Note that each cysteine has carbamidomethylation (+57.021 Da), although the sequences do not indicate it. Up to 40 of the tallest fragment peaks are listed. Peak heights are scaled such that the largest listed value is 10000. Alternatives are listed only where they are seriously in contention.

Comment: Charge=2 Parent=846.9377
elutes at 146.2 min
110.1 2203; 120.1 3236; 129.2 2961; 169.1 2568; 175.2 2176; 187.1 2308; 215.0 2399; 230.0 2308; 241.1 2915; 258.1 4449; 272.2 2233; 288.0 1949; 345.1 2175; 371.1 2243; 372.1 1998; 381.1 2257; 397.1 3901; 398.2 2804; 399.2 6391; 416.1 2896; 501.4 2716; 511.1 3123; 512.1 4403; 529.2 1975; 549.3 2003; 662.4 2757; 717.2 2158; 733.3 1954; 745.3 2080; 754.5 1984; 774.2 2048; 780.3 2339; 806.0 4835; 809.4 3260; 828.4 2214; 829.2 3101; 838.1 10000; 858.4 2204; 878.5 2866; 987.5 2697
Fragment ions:
y1 +R 175.2
y2 +I 288.0
y4 +CT 549.3
y5 +L 662.4
y6 +M(+15.99) 809.4
b2 +QE 258.1
b3 +S 345.1
b4 +A 416.1
b5 +L 529.2
b2-NH3 241.1
b4-NH3 399.2
b5-H2O 511.1
b5-NH3 512.1
a2 230.0
parent-H2O(2+) 838.1
Top hit: QESALIEIM(+15.99)LCTIR (secure, 99%)
Modifications: oxidation on M9
Elemental formula: C71H125N19O24S2
Explained intensity: 45%
Backbone bonds with an ion: 9 of 13
Source protein: Cohesin subunit SA-2 (Stag2, O35638)
Neutral mass: 1691.861 Da
Residues whose order the peaks leave open: Q1-E2, I6-I8, C11-T12

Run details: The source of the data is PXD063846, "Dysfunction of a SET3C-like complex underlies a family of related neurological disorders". The sample material stems from Mus musculus. Recorded for this sample: material: cells; treatment: bait: wild-type EGFP-ANKRD11. The peptides come from proteins digested with trypsin. Fragmented using HCD. Fragment tolerance: 0.5 m/z.